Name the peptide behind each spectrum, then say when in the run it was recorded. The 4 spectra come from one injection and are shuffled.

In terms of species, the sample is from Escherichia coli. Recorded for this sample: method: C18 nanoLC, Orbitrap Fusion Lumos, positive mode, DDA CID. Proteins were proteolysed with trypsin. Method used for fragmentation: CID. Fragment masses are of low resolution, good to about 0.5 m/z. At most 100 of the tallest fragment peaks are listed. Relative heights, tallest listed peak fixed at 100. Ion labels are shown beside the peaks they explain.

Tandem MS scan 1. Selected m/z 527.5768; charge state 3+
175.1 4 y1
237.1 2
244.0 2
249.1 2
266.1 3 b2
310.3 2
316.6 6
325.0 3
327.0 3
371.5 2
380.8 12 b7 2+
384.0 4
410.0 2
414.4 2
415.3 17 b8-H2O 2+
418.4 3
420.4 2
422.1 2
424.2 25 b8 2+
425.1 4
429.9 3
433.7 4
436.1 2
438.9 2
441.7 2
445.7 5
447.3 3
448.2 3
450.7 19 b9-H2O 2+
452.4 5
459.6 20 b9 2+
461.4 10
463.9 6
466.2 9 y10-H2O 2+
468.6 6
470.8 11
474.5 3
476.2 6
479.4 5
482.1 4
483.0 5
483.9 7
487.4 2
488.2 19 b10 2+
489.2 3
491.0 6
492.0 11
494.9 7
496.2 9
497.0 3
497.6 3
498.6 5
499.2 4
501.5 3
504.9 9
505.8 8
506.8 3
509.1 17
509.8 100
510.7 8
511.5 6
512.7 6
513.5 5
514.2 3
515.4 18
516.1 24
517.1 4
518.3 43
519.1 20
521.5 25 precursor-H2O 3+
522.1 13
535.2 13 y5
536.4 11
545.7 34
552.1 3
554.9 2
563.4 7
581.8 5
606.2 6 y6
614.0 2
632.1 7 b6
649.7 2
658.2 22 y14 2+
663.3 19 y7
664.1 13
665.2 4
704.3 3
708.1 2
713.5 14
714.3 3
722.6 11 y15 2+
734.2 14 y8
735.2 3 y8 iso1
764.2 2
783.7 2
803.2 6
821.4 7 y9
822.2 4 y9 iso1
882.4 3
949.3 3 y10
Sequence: HQGGHDQSAGAGTTTR (99%)
RT: 15.5 min

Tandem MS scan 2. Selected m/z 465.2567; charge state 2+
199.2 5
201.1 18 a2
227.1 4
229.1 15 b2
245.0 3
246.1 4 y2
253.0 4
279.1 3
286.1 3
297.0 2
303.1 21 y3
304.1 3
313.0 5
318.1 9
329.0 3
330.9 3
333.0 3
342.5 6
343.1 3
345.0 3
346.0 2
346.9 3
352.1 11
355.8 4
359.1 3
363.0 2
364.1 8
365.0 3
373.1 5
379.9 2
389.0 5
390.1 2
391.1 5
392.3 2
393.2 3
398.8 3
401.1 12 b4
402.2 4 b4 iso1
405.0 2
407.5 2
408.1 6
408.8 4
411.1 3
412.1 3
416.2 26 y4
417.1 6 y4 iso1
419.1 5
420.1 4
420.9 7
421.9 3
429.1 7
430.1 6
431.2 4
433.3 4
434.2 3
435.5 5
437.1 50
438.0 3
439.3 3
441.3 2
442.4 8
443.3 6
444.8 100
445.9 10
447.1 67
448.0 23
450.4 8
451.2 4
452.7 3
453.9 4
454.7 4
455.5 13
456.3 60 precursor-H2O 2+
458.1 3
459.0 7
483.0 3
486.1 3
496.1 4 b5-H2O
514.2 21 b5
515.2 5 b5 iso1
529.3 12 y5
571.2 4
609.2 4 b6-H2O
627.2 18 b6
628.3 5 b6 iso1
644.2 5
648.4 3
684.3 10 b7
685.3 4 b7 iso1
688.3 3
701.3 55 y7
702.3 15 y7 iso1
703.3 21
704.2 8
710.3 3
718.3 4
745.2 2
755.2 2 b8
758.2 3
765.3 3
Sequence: DLGDIIGAR (99%)
RT: 67.3 min

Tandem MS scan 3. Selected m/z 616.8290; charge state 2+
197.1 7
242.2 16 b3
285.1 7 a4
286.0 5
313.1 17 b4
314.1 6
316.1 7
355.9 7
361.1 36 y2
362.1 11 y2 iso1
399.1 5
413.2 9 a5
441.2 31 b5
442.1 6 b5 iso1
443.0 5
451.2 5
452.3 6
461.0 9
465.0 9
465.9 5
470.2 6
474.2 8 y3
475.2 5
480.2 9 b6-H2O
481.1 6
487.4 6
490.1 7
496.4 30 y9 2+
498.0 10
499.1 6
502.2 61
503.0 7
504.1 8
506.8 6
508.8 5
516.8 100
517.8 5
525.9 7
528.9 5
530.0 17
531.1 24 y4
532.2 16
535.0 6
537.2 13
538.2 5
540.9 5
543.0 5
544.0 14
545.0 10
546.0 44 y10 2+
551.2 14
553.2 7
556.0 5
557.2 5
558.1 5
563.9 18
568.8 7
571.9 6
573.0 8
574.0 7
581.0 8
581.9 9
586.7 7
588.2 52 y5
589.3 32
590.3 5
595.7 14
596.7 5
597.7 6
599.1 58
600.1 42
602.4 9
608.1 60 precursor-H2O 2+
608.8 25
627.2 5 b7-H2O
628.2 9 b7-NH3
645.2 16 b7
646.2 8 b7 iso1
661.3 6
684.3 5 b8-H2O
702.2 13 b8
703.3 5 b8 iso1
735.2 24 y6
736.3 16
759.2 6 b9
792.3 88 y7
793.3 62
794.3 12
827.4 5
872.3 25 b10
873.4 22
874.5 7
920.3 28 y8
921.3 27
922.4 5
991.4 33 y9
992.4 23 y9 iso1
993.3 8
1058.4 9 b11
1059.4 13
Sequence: AAVAQGFGGIWR (99%)
RT: 75.5 min

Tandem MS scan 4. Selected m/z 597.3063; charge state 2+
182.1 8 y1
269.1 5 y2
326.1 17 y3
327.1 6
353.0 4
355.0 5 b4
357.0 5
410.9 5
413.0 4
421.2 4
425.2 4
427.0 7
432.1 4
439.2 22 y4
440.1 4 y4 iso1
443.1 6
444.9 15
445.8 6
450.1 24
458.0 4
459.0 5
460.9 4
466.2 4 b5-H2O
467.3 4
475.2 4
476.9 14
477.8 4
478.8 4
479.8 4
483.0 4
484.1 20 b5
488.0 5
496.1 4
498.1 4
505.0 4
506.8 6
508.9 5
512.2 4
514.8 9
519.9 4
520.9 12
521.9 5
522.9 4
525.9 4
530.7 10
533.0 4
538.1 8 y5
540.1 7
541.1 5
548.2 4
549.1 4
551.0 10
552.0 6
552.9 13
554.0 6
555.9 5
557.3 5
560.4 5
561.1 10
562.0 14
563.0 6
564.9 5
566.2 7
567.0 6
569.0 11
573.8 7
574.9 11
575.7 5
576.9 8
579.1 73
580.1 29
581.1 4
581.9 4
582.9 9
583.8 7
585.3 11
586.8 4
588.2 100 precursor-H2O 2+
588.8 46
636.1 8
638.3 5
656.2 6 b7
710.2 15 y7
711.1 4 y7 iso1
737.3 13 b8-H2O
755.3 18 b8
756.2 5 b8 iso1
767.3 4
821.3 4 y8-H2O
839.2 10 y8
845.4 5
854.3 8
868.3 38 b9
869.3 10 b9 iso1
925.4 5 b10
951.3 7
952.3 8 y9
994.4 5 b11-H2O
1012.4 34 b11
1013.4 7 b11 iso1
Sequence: VAALEGDVLGSY (99%)
RT: 81.9 min